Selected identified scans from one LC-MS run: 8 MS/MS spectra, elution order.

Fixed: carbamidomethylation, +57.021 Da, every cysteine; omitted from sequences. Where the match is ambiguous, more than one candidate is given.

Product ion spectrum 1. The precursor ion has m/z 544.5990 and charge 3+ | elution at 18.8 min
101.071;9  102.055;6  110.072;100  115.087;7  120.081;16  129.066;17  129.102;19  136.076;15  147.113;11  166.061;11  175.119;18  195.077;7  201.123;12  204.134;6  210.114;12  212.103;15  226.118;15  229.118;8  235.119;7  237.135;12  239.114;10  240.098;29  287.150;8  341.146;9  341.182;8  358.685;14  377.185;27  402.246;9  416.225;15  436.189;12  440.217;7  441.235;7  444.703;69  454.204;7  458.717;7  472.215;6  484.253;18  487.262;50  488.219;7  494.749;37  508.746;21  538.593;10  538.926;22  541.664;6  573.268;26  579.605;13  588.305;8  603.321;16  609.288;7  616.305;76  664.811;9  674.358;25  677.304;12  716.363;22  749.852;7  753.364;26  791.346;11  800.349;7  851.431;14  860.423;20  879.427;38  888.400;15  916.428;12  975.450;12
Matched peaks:
175.12	y1 +R
416.23	y4 +SGP
487.26	y5 +A
616.31	y6 +E
753.36	y7 +H
377.19	y7²⁺
916.43	y8 +Y
458.72	y8²⁺
664.81	y11²⁺ +HFQ
441.24	b3 +FRH
588.31	b4 +F
716.36	b5 +Q
358.69	b5²⁺
879.43	b6 +Y
440.22	b6²⁺
508.75	b7²⁺ +H
573.27	b8²⁺ +E
287.15	b2-NH3
851.43	a6
538.59	parent-H2O³⁺
538.93	parent-NH3³⁺
101.07	immonium Q
102.06	immonium E
110.07	immonium H
120.08	immonium F
136.08	immonium Y
Call: FRHFQYHEASGPR
Confidence: 0.99
Precursor mass error: -0.1 ppm

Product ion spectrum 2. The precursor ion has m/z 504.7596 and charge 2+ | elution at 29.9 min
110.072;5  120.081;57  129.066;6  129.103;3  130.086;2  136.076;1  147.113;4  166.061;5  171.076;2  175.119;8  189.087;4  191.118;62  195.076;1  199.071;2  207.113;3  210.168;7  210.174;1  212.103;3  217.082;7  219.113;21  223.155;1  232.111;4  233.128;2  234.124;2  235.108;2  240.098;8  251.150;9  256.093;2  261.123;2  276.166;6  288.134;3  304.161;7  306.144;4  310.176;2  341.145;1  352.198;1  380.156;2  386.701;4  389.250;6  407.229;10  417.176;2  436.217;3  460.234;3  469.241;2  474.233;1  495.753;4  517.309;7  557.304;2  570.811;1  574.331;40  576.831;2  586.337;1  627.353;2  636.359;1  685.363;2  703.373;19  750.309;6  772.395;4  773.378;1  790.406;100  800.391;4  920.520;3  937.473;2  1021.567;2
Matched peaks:
175.12	y1 +R
276.17	y2 +T
389.25	y3 +I
517.31	y4 +Q
574.33	y5 +G
703.37	y6 +E
790.41	y7 +S
937.47	y8 +F
469.24	y8²⁺
219.11	b2 +AF
306.14	b3 +S
557.30	y5-NH3
685.36	y6-H2O
772.40	y7-H2O
773.38	y7-NH3
386.70	y7-H2O²⁺
460.23	y8-H2O²⁺
288.13	b3-H2O
417.18	b4-H2O
191.12	a2
495.75	parent-H2O²⁺
189.09	SE-CO internal
199.07	SE-H2O internal
207.11	FS-CO internal
217.08	SE internal
235.11	FS internal
120.08	immonium F
Call: AFSEGQITR
Confidence: 0.99
Precursor mass error: +1.0 ppm

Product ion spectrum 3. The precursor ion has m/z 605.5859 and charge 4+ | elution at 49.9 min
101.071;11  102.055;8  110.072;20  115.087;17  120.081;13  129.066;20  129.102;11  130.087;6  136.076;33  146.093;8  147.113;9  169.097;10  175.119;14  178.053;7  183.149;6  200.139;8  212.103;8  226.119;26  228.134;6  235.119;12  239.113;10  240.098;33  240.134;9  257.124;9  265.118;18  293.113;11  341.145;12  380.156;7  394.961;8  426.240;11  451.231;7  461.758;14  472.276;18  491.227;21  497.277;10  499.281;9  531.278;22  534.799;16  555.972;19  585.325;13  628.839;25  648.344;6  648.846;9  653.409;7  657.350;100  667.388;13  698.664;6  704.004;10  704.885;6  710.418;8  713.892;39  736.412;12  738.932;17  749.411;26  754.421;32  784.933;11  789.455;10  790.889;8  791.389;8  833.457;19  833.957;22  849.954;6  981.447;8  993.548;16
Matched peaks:
175.12	y1 +R
499.28	y10²⁺
534.80	y11²⁺ +A
585.33	y12²⁺ +T
628.84	y13²⁺ +S
657.35	y14²⁺ +G
713.89	y15²⁺ +L
749.41	y16²⁺ +A
784.93	y17²⁺ +A
833.46	y18²⁺ +P
555.97	y18³⁺
667.39	b7
754.42	b8 +S
426.24	b9²⁺ +P
461.76	b10²⁺ +A
993.55	b11 +A
648.34	y14-H2O²⁺
704.89	y15-H2O²⁺
736.41	b8-H2O
169.10	AP internal
240.13	PAA internal
648.85	y14-H2O²⁺ 13C
833.96	y18²⁺ 13C
Call: ATRAPVASPAALGSTATASPAAPARR
Confidence: 0.90
Precursor mass error: +2.2 ppm

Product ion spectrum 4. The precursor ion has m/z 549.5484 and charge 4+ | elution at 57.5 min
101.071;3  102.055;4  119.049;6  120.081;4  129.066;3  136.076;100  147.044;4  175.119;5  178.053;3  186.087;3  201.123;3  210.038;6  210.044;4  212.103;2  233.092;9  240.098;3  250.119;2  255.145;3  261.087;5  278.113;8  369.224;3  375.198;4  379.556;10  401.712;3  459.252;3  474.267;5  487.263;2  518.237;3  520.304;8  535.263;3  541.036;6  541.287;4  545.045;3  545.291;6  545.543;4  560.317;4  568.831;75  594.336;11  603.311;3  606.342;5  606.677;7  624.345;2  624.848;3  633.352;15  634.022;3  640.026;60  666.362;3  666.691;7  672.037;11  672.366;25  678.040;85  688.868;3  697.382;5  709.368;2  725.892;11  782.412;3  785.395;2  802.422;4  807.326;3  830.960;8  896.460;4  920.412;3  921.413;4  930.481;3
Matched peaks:
175.12	y1 +R
487.26	y4 +SQP
520.30	y9²⁺
568.83	y10²⁺ +P
379.56	y10³⁺
633.35	y11²⁺ +E
697.38	y12²⁺ +Q
725.89	y13²⁺ +G
830.96	y15²⁺ +PL
606.34	y16³⁺ +R
640.03	y17³⁺ +T
678.04	y18³⁺ +N
278.11	b2 +YN
535.26	b4 +TR
802.42	b7 +PLG
401.71	b7²⁺
930.48	b8 +Q
255.15	y2-NH3
560.32	y10-NH3²⁺
624.35	y11-H2O²⁺
688.87	y12-NH3²⁺
261.09	b2-NH3
518.24	b4-NH3
785.40	b7-NH3
250.12	a2
545.05	parent-H2O⁴⁺
545.29	parent-NH3⁴⁺
186.09	GQ internal
201.12	SL internal
101.07	immonium Q
102.06	immonium E
136.08	immonium Y
545.54	parent-NH3⁴⁺ 13C
606.68	y16³⁺ 13C
624.85	y11-H2O²⁺ 13C
Call: YNTRPLGQEPPRVSLSQPR
Confidence: 0.99
Precursor mass error: +1.7 ppm

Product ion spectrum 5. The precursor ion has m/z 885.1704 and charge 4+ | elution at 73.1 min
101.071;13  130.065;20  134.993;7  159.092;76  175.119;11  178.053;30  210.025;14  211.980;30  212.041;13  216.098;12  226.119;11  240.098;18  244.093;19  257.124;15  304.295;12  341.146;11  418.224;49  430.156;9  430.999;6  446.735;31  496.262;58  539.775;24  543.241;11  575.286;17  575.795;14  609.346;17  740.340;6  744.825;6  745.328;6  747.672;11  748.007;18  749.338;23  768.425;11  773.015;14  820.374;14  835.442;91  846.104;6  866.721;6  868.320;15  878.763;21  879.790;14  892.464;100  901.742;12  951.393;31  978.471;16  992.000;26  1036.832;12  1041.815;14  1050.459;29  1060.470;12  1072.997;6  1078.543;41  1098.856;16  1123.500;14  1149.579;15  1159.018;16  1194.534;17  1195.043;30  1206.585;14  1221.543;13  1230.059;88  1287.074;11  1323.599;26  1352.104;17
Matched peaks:
175.12	y1 +R
496.26	y4 +PSH
609.35	y5 +L
835.44	y7 +PE
418.22	y7²⁺
892.46	y8 +G
446.74	y8²⁺
1078.54	y9 +W
539.78	y9²⁺
1149.58	y10 +A
244.09	b2 +NE
430.16	b4 +GE
543.24	b5 +I
1123.50	b21²⁺
749.34	b21³⁺
1159.02	b22²⁺ +A
773.02	b22³⁺
1194.53	b23²⁺ +A
1230.06	b24²⁺ +A
820.37	b24³⁺
1050.46	b20-H2O²⁺
1221.54	b24-NH3²⁺
216.10	a2
101.07	immonium Q
159.09	immonium W
1195.04	b23²⁺ 13C
Call: NEGEIQDSSMKPADRTDGSVQAAAWGPELPSHR picked at isotope +1
Confidence: 0.90

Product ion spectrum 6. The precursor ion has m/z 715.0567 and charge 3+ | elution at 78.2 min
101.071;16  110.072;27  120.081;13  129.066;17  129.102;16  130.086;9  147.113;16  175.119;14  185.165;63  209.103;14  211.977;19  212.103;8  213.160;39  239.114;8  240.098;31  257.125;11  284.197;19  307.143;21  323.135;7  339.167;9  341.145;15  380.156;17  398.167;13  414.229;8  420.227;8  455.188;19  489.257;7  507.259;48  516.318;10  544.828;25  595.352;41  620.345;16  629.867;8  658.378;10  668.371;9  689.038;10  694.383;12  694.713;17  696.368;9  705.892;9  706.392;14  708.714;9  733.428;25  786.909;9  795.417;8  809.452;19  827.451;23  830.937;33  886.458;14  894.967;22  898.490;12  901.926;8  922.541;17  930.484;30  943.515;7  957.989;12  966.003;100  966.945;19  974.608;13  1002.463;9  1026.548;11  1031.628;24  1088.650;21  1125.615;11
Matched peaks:
175.12	y1 +R
489.26	y4 +GAW
827.45	y7 +PQI
414.23	y7²⁺
898.49	y8 +A
1026.55	y9 +Q
1125.62	y10 +V
795.42	y14²⁺
830.94	y15²⁺ +A
894.97	y16²⁺ +Q
930.48	y17²⁺ +A
966.00	y18²⁺ +A
213.16	b2 +VI
284.20	b3 +A
786.91	y14-NH3²⁺
886.46	y16-NH3²⁺
185.17	a2
101.07	immonium Q
110.07	immonium H
Call: VIAAQAQQAHVQAPQIGAWR
Confidence: 0.99
Precursor mass error: +1.7 ppm

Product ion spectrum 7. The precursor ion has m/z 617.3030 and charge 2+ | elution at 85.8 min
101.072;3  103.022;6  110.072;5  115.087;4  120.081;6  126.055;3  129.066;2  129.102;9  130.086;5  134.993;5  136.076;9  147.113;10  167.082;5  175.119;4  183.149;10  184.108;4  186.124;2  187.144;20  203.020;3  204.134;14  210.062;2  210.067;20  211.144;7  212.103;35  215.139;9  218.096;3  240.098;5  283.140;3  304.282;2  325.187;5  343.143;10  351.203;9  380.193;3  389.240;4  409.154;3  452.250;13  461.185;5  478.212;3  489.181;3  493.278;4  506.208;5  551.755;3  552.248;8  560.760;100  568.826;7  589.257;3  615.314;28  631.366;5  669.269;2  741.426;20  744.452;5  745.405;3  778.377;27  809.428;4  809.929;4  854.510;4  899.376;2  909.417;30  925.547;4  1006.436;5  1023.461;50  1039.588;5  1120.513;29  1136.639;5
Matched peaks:
147.11	y1 +K
204.13	y2 +G
351.20	y3 +F
452.25	y4 +T
615.31	y5 +Y
778.38	y6 +Y
909.42	y7 +M
1023.46	y8 +N
1120.51	y9 +P
560.76	y9²⁺
211.14	b2 +IP
325.19	b3 +N
129.10	y1-H2O
130.09	y1-NH3
186.12	y2-H2O
1006.44	y8-NH3
551.76	y9-H2O²⁺
552.25	y9-NH3²⁺
183.15	a2
184.11	PN-CO internal
212.10	PN internal
343.14	PNM internal
409.15	NMY internal
506.21	PNMY internal
669.27	PNMYY internal
120.08	immonium F
136.08	immonium Y
Call: IPNMYYTFGK
Confidence: 0.99
Precursor mass error: +1.2 ppm

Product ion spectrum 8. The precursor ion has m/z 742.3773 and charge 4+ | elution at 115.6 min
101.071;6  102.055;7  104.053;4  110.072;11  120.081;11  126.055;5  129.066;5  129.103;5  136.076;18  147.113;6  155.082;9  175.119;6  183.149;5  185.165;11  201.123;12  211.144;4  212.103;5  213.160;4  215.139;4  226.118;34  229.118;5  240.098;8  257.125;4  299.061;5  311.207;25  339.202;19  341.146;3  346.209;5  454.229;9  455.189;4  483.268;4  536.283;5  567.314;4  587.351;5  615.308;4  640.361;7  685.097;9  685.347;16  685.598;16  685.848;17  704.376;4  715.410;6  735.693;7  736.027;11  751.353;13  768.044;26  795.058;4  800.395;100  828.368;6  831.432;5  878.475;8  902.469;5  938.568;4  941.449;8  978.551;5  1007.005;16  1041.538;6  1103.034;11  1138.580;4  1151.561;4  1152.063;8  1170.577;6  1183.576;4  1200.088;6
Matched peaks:
175.12	y1 +R
831.43	y7
902.47	y8 +A
1170.58	y10 +MH
1103.03	y20²⁺
735.69	y20³⁺
1151.56	y21²⁺ +P
768.04	y21³⁺
1200.09	y22²⁺ +P
800.40	y22³⁺
685.10	y26⁴⁺
229.12	b2 +DL
454.23	b5 +PGA
567.31	b6 +I
201.12	a2
226.12	PGA internal
339.20	LPGA internal
101.07	immonium Q
102.06	immonium E
104.05	immonium M
110.07	immonium H
685.35	y26⁴⁺ 13C
685.60	y26⁴⁺ 13C2
685.85	y26⁴⁺ 13C3
736.03	y20³⁺ 13C
1152.06	y21²⁺ 13C
Call: DLPGAIPPPMSAAHQLQAMHAQSAELQR picked at isotope +1
Confidence: 0.90

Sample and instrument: Organism(s): Homo sapiens. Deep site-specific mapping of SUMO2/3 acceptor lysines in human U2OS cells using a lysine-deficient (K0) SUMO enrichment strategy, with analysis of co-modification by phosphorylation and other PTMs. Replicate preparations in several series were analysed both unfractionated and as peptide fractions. Sample conditions: strain: U2OS; material: cells; method: Q Exactive HF. Proteins were cut into peptides with trypsin. Precursor fragmentation: HCD.